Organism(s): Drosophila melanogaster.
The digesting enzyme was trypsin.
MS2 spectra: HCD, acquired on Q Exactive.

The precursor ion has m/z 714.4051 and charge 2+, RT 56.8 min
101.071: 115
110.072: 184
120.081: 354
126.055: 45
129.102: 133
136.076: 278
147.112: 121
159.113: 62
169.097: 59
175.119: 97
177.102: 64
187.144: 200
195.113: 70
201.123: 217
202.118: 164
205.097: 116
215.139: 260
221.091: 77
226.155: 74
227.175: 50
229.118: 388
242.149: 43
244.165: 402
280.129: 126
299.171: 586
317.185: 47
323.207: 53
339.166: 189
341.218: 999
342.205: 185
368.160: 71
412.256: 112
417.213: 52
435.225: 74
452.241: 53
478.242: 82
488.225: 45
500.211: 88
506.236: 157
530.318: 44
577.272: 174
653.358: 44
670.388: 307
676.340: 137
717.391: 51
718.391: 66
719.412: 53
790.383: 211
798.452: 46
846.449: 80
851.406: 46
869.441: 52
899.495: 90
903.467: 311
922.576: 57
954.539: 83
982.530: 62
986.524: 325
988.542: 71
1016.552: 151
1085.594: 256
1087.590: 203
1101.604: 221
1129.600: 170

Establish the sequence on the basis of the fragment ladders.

Converting the precursor at m/z 714.4051 (2+) to neutral mass gives 1426.796 Da.

y series (read from the C-terminus; start 19.018, water plus a proton):
y1 147.112: +128.094 = K
y2 244.165: +97.053 = P
y3 341.218: +97.053 = P
y4 412.256: +71.038 = A
y(n) 922.576: +510.320 = residues not identified by this step
Remainder from the last y ion to MH+: 505.23 = residues not identified by this step

b ladder as read from the N-terminus, with a proton (1.007) as the base:
b(n) 506.236: +505.229 = residues not identified by this step
b(n) 577.272: +71.036 = A
b(n) 676.340: +99.068 = V
b(n) 790.383: +114.043 = N
b(n) 903.467: +113.084 = L/I
b(n) 1016.552: +113.085 = L/I
b(n) 1087.590: +71.038 = A
From the final b ion to the full peptide (MH+, water subtracted): 322.20 = residues not identified by this step

Combined: <gap 505.229>AVNLLAPPK. These steps give only the mass of each gap. Each L may be isoleucine.

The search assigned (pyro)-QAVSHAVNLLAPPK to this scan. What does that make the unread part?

505.229: (pyro)-QAVSH, 505.228 by calculation
Peptide mass: 1426.793 Da (calculated).

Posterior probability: 99%
Annotated peaks: y1 = 147.11; y2 = 244.17; y3 = 341.22; y4 = 412.26; y9 = 922.58; y10^2 = 530.32; b5 = 506.24; b6 = 577.27; b7 = 676.34; b8 = 790.38; b9 = 903.47; b9^2 = 452.24; b10 = 1016.55; b11 = 1087.59; y1-18 = 129.10; y2-18 = 226.16; y3-18 = 323.21; b5-18 = 488.23; a5 = 478.24; immonium Q = 101.07; immonium H = 110.07